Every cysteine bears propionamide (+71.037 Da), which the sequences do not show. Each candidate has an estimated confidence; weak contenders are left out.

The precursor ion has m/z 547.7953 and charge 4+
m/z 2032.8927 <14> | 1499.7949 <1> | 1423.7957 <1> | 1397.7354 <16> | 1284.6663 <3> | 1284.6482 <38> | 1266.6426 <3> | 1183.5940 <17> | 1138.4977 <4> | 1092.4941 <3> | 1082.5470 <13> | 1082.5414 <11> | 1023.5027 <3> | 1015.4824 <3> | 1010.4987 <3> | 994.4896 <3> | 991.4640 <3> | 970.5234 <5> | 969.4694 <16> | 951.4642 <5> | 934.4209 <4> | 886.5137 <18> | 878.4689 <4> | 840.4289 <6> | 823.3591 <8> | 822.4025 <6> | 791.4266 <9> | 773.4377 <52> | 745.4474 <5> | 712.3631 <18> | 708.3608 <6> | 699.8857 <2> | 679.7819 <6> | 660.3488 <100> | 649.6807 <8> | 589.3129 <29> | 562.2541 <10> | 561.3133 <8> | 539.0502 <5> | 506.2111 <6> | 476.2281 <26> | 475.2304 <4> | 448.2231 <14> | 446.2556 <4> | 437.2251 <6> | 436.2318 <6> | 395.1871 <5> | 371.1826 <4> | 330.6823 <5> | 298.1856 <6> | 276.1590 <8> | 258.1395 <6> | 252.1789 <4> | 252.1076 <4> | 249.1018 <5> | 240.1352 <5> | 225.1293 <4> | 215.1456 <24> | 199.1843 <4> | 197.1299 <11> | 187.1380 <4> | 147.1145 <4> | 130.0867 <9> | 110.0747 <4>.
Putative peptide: EIGGHLAILTTIEQHEAVEK
Confidence: near certain, 99%
Mods: none | Elemental formula: C96H158N26O32 | Matched intensity: 62% | Backbone bonds with an ion: 10 of 19 | From protein: C-type lectin domain-containing protein (LOC127366840, A0A8C4DX03) | Protein's organism: Dicentrarchus labrax | Neutral mass: 2187.152 Da | Order not shown by the fragments: E1-I8, H15-E16, A17-V18
Labelled peaks:
y1 +K 147.1145
y2 +E 276.1590
y4 +AV 446.2556
y6 +HE 712.3631
y7 +Q 840.4289
y8 +E 969.4694
y9 +I 1082.5470
y10 +T 1183.5940
y11 +T 1284.6482
y12 +L 1397.7354
b8 791.4266
y1-NH3 130.0867
y7-H2O 822.4025
y8-H2O 951.4642
y11-H2O 1266.6426
b5-H2O 476.2281
b6-H2O 589.3129
b7-H2O 660.3488
b7-H2O++ 330.6823
b8-H2O 773.4377
b9-H2O 886.5137

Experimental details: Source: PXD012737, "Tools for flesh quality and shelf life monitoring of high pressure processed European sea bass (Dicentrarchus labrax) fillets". Sample: Dicentrarchus labrax. Recorded for this sample: run type: pooled QC. Peptides were produced with trypsin as the protease. Analysis was carried out on TripleTOF 5600.